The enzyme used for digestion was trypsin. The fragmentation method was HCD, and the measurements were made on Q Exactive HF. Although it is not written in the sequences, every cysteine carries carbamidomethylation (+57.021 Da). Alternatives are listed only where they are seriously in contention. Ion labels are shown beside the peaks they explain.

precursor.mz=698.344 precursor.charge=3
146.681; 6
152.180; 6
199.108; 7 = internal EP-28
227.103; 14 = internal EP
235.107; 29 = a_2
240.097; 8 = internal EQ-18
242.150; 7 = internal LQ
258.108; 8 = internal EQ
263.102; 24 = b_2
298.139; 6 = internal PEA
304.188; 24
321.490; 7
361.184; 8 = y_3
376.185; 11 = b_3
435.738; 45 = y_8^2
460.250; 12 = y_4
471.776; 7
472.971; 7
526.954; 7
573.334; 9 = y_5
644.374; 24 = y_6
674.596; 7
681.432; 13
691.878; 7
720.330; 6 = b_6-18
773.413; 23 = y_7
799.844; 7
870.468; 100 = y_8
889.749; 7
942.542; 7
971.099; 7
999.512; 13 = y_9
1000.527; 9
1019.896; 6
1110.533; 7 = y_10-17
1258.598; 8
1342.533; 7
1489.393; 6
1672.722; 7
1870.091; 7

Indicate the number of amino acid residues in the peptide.
It has 18 residues.

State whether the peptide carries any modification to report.
No, nothing to report.

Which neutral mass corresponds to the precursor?
2092.010 Da; that is (m/z − 1.00728) times 3.

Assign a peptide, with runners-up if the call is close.
#1 DFLQSFVEQEPEAIVGER (very high)